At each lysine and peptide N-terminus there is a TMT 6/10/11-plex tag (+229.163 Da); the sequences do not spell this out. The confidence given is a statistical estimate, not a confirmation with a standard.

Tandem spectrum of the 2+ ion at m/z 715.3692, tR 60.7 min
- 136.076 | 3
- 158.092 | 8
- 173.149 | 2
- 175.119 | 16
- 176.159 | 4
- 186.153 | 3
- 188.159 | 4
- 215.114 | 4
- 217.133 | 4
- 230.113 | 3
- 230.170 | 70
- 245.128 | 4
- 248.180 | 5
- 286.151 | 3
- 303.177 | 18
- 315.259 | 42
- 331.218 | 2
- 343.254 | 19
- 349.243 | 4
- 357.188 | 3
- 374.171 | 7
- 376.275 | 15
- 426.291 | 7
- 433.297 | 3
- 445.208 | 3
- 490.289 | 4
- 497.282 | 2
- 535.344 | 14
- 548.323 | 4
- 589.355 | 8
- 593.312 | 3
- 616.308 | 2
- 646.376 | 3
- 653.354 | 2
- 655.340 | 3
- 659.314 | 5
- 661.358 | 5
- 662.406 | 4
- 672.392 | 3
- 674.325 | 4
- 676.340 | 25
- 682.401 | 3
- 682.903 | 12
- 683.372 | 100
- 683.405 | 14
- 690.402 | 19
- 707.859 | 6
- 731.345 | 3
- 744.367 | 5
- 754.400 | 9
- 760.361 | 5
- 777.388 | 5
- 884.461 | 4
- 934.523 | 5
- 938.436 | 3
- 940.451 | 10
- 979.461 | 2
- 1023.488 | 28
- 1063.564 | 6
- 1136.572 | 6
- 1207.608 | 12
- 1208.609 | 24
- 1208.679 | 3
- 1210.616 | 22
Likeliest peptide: IM[+15.9949]YTPFEAGR (confident)
Modified residues: oxidation on M2
Elemental formula: C62[13C]4H101N14[15N]O18S
Calculated monoisotopic mass: 1428.7274 Da
Error: -2.5 ppm
Intensity explained: 66%
Bond coverage: 6 of 9
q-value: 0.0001
From protein: Filamin-A (cher, Q9VEN1)
Measured neutral mass: 1428.724 Da
What each peak is: 136.076 immonium Y; 158.092 y_1-NH3; 175.119 y_1; 215.114 y_2-NH3; 230.170 tag ion; 286.151 y_3-NH3; 303.177 y_3; 315.259 a_1; 343.254 b_1; 374.171 int(PFE); 426.291 b_2-CH4SO; 445.208 int(PFEA); 490.289 b_2; 589.355 b_3-CH4SO; 653.354 b_3; 659.314 y_6-NH3; 676.340 y_6; 683.372 parent-CH4SO 2+; 690.402 b_4-CH4SO; 754.400 b_4; 760.361 y_7-NH3; 777.388 y_7; 934.523 b_6-CH4SO; 940.451 y_8; 1023.488 y_9-CH4SO; 1063.564 b_7-CH4SO

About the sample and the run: Sample from Drosophila melanogaster. Sample details: run type: fraction series; strain: w1118; material: thorax (skeletal muscle), male; mixed conditions: age 1 week and 8 weeks; fraction: 6. Enzymatic digestion was performed using trypsin. The instrument was Orbitrap Fusion, and the fragmentation method was HCD.